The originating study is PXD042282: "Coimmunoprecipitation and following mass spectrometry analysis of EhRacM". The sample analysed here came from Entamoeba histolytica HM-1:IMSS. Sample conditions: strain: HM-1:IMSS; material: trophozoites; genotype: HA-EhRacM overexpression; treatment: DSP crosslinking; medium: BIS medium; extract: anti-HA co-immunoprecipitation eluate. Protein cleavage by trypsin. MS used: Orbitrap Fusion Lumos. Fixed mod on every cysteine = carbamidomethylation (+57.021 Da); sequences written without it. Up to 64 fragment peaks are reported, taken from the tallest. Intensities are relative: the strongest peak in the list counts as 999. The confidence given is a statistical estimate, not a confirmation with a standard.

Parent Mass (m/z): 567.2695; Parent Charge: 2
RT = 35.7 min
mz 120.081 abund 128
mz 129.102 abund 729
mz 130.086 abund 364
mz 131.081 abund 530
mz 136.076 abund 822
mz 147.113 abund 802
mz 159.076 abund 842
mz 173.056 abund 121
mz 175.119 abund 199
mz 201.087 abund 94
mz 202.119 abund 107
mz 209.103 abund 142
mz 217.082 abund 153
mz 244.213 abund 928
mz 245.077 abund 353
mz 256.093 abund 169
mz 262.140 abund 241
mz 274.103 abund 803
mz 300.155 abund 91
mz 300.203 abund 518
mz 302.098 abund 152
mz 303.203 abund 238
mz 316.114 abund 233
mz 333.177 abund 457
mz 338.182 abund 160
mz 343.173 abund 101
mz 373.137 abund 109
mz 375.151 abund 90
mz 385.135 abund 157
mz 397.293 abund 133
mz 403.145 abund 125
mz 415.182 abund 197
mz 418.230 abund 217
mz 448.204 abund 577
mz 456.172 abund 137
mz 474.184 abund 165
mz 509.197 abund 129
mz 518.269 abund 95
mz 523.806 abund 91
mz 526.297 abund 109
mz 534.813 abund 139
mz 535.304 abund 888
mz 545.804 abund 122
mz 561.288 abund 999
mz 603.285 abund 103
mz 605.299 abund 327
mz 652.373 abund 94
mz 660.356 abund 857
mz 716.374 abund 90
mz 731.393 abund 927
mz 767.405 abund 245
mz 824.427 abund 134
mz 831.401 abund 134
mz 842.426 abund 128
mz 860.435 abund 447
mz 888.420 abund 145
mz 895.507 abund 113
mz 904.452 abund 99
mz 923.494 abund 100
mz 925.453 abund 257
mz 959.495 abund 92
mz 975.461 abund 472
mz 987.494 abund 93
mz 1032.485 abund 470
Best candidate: TGDEAVLDADK (confident)
Modified residues: none | Formula: C46H76N12O21 | Theoretical neutral mass: 1132.5248 Da | Mass error: -0.3 ppm | Share of listed intensity explained: 62% | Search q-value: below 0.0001 | Protein match: Acyl-coA synthetase, putative (EHI_131880, C4M5D7) | Organism: Entamoeba histolytica
Annotated peaks:
mz,ion
561.288,y5+
731.393,y7+
660.356,y6+
159.076,b2+
274.103,b3+
147.113,y1+
129.102,y1-H2O+
448.204,y4+
131.081,a2+
975.461,y9+
1032.485,y10+
333.177,y3+
860.435,y8+
130.086,y1-NH3+
245.077,internal DE
262.140,y2+
316.114,internal DEA
415.182,internal DEAV
256.093,b3-H2O+
474.184,b5+
385.135,b4-H2O+
217.082,internal DE-CO
302.098,internal GDE
456.172,b5-H2O+
842.426,y8-H2O+
403.145,b4+
173.056,internal GD
373.137,internal GDEA
201.087,internal EA
300.155,internal EAV
375.151,a4+